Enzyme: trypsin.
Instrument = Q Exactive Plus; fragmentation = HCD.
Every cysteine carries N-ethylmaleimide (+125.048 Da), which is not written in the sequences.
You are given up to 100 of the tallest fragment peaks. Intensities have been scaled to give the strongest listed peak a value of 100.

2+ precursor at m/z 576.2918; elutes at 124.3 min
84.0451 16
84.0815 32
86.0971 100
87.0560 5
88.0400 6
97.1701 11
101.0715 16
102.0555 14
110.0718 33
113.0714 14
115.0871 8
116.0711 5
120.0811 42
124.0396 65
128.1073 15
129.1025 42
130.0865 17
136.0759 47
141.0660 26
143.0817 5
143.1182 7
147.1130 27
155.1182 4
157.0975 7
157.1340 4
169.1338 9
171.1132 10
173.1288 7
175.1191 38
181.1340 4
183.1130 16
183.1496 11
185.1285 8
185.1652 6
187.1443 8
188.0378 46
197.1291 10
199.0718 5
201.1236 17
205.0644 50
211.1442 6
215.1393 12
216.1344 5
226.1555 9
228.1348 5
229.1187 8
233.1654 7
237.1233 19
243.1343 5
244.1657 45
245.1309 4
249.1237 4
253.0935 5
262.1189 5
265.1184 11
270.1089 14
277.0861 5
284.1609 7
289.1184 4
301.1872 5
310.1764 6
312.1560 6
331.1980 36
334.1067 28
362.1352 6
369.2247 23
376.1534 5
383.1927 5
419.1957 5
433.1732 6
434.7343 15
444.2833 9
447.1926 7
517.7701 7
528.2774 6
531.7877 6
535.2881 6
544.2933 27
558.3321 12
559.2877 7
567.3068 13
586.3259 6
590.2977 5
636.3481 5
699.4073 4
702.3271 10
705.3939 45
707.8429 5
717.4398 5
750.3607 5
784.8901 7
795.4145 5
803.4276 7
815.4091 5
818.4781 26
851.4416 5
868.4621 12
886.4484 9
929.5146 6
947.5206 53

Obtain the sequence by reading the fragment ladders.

A precursor at m/z 576.2918 with charge 2+ means a neutral mass of 1150.569 Da.

y ions, from the C-terminus, starting at water plus a proton (19.018):
y1 147.1130: +128.0952 = K
y2 244.1657: +97.0527 = P
y3 331.1980: +87.0323 = S
y4 444.2833: +113.0853 = L/I
y6 705.3939: +261.1106 = a gap consistent with F + N
y7 818.4781: +113.0842 = L/I
y8 947.5206: +129.0425 = E
From the final y ion to the whole peptide (MH+): 204.06 = a gap consistent with G + M(+15.99)

The b series goes from the N-terminus, and its starting value is a proton (1.007):
b2 205.0644: +204.0571 = a gap consistent with G + M(+15.99)
b3 334.1067: +129.0423 = E
b4 447.1926: +113.0859 = L/I

That gives [gap 204.0571]EL[gap 261.1106]LSPK; these steps do not settle the rest. L is written for L/I.

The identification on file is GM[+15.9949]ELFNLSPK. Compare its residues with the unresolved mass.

204.0571 = GM[+15.9949] (calculated 204.057)
261.1106 = FN (calculated 261.111)
The whole peptide comes to 1150.569 Da, against 1150.569 measured.

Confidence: very high
Annotated peaks:
| m/z | ion |
|---|---|
| 147.1130 | y1 |
| 244.1657 | y2 |
| 331.1980 | y3 |
| 444.2833 | y4 |
| 705.3939 | y6 |
| 818.4781 | y7 |
| 947.5206 | y8 |
| 205.0644 | b2 |
| 334.1067 | b3 |
| 447.1926 | b4 |
| 129.1025 | y1-H2O |
| 130.0865 | y1-NH3 |
| 226.1555 | y2-H2O |
| 929.5146 | y8-H2O |
| 141.0660 | b2-CH4SO |
| 270.1089 | b3-CH4SO |
| 383.1927 | b4-CH4SO |
| 419.1957 | a4 |
| 544.2933 | parent-CH4SO++ |
| 84.0451 | immonium E-H2O |
| 84.0815 | immonium K-NH3 |
| 86.0971 | immonium L/I |
| 87.0560 | immonium N |
| 102.0555 | immonium E |
| 120.0811 | immonium F |